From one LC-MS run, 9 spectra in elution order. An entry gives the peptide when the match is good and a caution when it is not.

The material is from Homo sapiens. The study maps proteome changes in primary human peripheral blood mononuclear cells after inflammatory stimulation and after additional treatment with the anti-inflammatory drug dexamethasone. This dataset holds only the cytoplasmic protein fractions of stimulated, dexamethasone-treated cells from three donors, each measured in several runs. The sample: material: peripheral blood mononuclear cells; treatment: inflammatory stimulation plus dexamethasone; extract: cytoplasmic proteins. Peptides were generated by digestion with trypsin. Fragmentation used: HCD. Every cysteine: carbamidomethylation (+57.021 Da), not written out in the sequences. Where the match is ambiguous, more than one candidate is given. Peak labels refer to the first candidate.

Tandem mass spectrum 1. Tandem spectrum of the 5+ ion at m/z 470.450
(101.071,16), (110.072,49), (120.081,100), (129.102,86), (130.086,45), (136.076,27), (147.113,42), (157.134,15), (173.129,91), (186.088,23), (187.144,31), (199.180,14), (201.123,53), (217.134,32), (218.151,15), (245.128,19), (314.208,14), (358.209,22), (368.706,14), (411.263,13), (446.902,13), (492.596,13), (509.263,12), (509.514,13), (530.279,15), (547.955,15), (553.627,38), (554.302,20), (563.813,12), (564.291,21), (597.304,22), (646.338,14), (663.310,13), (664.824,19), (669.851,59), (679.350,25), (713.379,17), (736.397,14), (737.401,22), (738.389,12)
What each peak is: 110.072 (immonium H) | 120.081 (immonium F) | 129.102 (y1-H2O) | 130.086 (y1-NH3) | 147.113 (y1) | 173.129 (a2) | 201.123 (b2) | 217.134 (int PF-CO) | 245.128 (int PF) | 314.208 (b3) | 358.209 (y3) | 411.263 (b4) | 446.902 (y11+++) | 492.596 (y12+++) | 554.302 (b10++) | 563.813 (y9++) | 669.851 (y11++) | 738.389 (y12++)
Candidates, best first:
1. TVLPFVN[+0.9840]THPDKLRNPCPNK - 80%
2. TVLPFVNTHPDKLRNPCPNK via the M+1 peak - 5%
The extra dalton could be deamidation or an isotope peak.

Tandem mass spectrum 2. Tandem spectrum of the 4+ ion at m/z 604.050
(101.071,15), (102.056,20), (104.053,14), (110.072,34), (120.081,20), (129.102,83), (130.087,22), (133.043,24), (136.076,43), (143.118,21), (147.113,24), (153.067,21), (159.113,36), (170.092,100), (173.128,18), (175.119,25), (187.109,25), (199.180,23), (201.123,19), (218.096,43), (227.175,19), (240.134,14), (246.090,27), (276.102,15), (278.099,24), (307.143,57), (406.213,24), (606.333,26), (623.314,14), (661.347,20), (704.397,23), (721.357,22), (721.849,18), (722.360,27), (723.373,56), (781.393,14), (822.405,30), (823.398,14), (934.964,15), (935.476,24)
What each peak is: 104.053 (immonium M) | 110.072 (immonium H) | 129.102 (y1-H2O) | 130.087 (y1-NH3) | 133.043 (immonium C(cam)) | 147.113 (y1) | 218.096 (a2) | 246.090 (b2) | 307.143 (y2) | 406.213 (y3) | 606.333 (y5) | 623.314 (y17+++) | 721.357 (y6) | 722.360 (y6 iso1) | 723.373 (y13++) | 822.405 (y7) | 935.476 (y8)
Candidates, best first:
1. NMSVIAHVDHGKSTLTDSLVCK via the M+1 peak - 65%
2. N[+0.9840]MSVIAHVDHGKSTLTDSLVCK - 25%
The extra dalton could be deamidation or an isotope peak.

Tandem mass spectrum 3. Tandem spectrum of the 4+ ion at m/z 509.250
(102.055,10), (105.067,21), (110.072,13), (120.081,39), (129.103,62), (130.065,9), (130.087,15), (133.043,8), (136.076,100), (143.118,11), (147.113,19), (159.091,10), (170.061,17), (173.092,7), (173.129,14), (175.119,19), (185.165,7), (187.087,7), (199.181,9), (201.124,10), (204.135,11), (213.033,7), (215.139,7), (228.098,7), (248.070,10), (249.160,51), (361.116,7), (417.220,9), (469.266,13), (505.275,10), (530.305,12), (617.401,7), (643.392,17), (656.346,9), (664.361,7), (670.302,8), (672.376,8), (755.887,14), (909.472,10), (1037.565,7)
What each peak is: 102.055 (immonium E) | 120.081 (immonium F) | 129.103 (y1-H2O) | 130.087 (y1-NH3) | 133.043 (immonium C(cam)) | 136.076 (immonium Y) | 147.113 (y1) | 173.129 (int IS-CO) | 201.124 (int IS) | 204.135 (y2) | 248.070 (int SC) | 249.160 (a2) | 361.116 (int CAE) | 505.275 (y5) | 755.887 (y13++) | 909.472 (y8) | 1037.565 (y9)
Candidates, best first:
1. YISCAECLKFEKGPFGK - 90%

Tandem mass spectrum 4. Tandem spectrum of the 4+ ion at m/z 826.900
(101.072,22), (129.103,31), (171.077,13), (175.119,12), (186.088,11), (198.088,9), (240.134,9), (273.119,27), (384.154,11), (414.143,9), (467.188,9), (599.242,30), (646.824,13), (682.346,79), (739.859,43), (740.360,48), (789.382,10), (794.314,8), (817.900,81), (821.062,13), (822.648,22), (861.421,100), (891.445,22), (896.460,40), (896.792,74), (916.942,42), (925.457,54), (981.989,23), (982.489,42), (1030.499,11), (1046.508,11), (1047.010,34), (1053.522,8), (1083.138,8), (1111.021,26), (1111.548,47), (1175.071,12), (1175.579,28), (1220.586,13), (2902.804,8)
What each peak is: 101.072 (a1) | 175.119 (y1) | 186.088 (int GQ) | 198.088 (b2-H2O) | 273.119 (b3) | 384.154 (b4-NH3) | 599.242 (b6-H2O) | 646.824 (y11++) | 682.346 (y12++) | 739.859 (y13++) | 740.360 (y13++ iso1) | 789.382 (y14++) | 817.900 (y15++) | 822.648 (parent-NH3++++) | 861.421 (y16++) | 896.792 (y24+++) | 916.942 (y17-NH3++) | 925.457 (y17++) | 981.989 (y18++) | 982.489 (y18++ iso1) | 1030.499 (y28+++) | 1046.508 (y19++) | 1111.021 (y20++) | 1175.071 (y21++) | 1175.579 (y21++ iso1)
Candidates, best first:
1. QSGQTDPLQ[+0.9840]KEELQSGVDAANSAAQQYQRR - 65%
2. QSGQTDPLQKEELQSGVDAANSAAQQYQRR via the M+1 peak - 30%

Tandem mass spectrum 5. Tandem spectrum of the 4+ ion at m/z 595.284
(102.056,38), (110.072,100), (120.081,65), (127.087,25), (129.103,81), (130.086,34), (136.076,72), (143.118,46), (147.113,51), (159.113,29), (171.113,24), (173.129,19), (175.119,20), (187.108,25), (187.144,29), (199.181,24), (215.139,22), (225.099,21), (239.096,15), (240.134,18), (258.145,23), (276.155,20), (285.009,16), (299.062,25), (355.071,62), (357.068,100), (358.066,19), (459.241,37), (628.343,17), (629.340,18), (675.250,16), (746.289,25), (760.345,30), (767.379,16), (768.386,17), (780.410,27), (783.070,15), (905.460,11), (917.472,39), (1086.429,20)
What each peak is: 102.056 (immonium E) | 110.072 (immonium H) | 120.081 (immonium F) | 129.103 (y1-H2O) | 130.086 (y1-NH3) | 136.076 (immonium Y) | 147.113 (y1) | 258.145 (y2-H2O) | 276.155 (y2) | 459.241 (y7++) | 767.379 (y12++) | 780.410 (y6) | 917.472 (y7)
Candidates, best first:
1. [+43.0058]-VAMSHFEPNEYIHYDLLEK - 90%

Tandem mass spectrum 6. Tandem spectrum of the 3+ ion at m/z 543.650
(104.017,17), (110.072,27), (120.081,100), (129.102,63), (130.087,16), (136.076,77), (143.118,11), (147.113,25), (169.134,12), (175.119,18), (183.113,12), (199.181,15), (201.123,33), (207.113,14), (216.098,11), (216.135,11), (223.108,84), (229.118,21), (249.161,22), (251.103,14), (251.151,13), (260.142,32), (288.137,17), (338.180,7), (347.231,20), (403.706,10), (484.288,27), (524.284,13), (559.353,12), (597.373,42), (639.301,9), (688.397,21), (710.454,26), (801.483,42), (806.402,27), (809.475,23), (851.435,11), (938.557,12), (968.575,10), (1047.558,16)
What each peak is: 110.072 (immonium H) | 120.081 (immonium F) | 129.102 (y1-H2O) | 130.087 (y1-NH3) | 147.113 (y1) | 207.113 (a2) | 338.180 (int IHS) | 347.231 (y3) | 403.706 (b7++) | 484.288 (y4) | 597.373 (y5) | 710.454 (y6) | 806.402 (b7) | 938.557 (y8)
Candidates, best first:
1. FSKSQLDIIIHSLK - 99%

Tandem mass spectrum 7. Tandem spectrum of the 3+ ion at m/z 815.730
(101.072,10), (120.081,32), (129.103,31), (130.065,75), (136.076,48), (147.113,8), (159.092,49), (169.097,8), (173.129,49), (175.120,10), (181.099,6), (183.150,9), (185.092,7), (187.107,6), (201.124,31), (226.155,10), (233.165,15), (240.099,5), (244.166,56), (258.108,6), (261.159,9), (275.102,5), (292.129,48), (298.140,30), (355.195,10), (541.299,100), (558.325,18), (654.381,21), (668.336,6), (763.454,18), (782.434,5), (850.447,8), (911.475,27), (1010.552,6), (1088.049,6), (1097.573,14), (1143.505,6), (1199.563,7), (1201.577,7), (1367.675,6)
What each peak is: 101.072 (immonium Q) | 129.103 (y1-H2O) | 136.076 (immonium Y) | 147.113 (y1) | 159.092 (immonium W) | 169.097 (int PA) | 173.129 (a2) | 187.107 (y3++) | 201.124 (b2) | 226.155 (y2-H2O) | 240.099 (int EQ-H2O) | 244.166 (y2) | 258.108 (int EQ) | 292.129 (int YQ) | 298.140 (int PAE) | 355.195 (y3-H2O) | 541.299 (y5) | 654.381 (y6) | 782.434 (y7) | 911.475 (y8) | 1010.552 (y9) | 1097.573 (y10) | 1143.505 (b9-H2O)
Candidates, best first:
1. TVYQYQYTNWSVEQLPAEPK via the M+1 peak - 90%

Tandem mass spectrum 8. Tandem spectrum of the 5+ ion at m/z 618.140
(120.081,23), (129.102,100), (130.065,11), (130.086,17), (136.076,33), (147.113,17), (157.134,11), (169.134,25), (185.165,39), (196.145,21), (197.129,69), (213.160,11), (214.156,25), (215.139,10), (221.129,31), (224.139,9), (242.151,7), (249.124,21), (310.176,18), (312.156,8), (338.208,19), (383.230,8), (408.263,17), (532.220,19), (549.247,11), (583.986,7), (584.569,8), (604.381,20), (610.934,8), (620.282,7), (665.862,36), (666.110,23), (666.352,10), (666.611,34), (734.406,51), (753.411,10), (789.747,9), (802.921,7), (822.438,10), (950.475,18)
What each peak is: 129.102 (y1-H2O) | 130.086 (y1-NH3) | 136.076 (immonium Y) | 147.113 (y1) | 214.156 (a2) | 224.139 (b2-H2O) | 242.151 (b2) | 310.176 (y2) | 312.156 (int DPV) | 338.208 (b3-NH3) | 408.263 (b4-H2O) | 583.986 (y15+++) | 604.381 (b6-H2O) | 734.406 (y6) | 822.438 (y21+++) | 950.475 (y8)
Candidates, best first:
1. QILAPVVKEIMDDKSLN[+0.9840]IKTDPVDIYK - 65%
2. QILAPVVKEIMDDKSLNIKTDPVDIYK via the M+1 peak - 25%
The extra dalton could be deamidation or an isotope peak.

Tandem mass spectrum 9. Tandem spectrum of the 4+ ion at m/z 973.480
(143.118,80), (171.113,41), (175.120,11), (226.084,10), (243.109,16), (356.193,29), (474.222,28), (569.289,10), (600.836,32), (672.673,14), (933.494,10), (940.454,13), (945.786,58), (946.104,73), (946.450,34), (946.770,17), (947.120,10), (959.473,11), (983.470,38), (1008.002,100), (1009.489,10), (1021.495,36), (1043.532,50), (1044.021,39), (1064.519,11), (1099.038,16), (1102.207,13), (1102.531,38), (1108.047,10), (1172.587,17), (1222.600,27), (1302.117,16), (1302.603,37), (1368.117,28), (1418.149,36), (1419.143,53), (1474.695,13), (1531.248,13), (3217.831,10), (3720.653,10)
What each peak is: 143.118 (a2) | 171.113 (b2) | 175.120 (y1) | 243.109 (int NQ) | 356.193 (int INQ) | 474.222 (b5) | 569.289 (b6-H2O) | 600.836 (y10++) | 945.786 (y24+++) | 959.473 (y16++) | 983.470 (y25+++) | 1008.002 (y17++) | 1043.532 (y18++) | 1099.038 (y19-NH3++) | 1302.117 (y22++) | 1418.149 (y24++) | 1474.695 (y25++) | 1531.248 (y26++)
Candidates, best first:
1. AVTDSINQLITMCTQQAPGQKECDNALRELETVR via the M+1 peak - 90%